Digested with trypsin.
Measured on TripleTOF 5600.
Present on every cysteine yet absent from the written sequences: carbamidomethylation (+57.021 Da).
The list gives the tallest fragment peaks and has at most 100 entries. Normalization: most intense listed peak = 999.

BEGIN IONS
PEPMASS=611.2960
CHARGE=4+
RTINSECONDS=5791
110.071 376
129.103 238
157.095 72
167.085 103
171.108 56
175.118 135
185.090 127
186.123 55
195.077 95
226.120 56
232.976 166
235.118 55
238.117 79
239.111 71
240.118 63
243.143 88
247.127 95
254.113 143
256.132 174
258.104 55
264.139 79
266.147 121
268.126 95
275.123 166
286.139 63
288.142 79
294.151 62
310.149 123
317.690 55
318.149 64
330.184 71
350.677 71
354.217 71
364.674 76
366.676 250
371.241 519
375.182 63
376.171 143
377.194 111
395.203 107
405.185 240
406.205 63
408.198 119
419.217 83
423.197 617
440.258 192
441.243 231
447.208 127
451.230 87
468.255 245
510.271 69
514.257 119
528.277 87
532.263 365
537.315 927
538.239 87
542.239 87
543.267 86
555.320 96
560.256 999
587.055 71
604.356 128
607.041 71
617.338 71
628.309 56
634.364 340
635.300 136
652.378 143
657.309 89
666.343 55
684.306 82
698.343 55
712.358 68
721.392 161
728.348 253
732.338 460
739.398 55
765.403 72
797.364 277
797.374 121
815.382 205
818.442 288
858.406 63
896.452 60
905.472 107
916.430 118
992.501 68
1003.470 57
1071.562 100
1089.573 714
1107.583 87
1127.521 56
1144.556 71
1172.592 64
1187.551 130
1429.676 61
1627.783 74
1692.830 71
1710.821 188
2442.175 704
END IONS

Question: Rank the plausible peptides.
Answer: [+42.0106]-AATHHPASPTGGKPSSPSPPS[+79.9663]PVR (confident)

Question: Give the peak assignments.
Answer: 110.071 -> imm H, 157.095 -> a2, 175.118 -> y1, 185.090 -> b2, 186.123 -> y3²⁺, 235.118 -> int HP, 238.117 -> int PAS-H2O, 243.143 -> int GGK, 256.132 -> int PAS, 268.126 -> b3-H2O, 275.123 -> int HH, 286.139 -> b3, 310.149 -> int ATH, 317.690 -> y6-H3PO4²⁺, 318.149 -> y5²⁺, 354.217 -> y3-NH3, 364.674 -> b7²⁺, 366.676 -> y6²⁺, 371.241 -> y3, 376.171 -> int THH, 395.203 -> a4, 405.185 -> b4-H2O, 408.198 -> b8²⁺, 423.197 -> b4, 440.258 -> y4-H3PO4, 441.243 -> int PTGGK, 447.208 -> int ATHH, 532.263 -> a5, 537.315 -> y5-H3PO4, 538.239 -> y4, 542.239 -> b5-H2O, 543.267 -> y16³⁺, 560.256 -> b5, 607.041 -> prec-NH3⁴⁺, 628.309 -> b13²⁺, 634.364 -> y6-H3PO4, 635.300 -> y5, 657.309 -> b6, 721.392 -> y7-H3PO4, 728.348 -> b7, 732.338 -> y6, 765.403 -> y16-H3PO4²⁺, 797.364 -> b8-H2O, 815.382 -> b8, 818.442 -> y8-H3PO4, 905.472 -> y9-H3PO4, 916.430 -> y8, 1003.470 -> y9, 1089.573 -> y11-H3PO4, 1127.521 -> b12, 1187.551 -> y11, 1429.676 -> y14, 1627.783 -> y16, 1692.830 -> b18-H2O, 1710.821 -> b18

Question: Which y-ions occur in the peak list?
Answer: y1, y3, y4, y5, y6, y8, y9, y11, y14 and y16.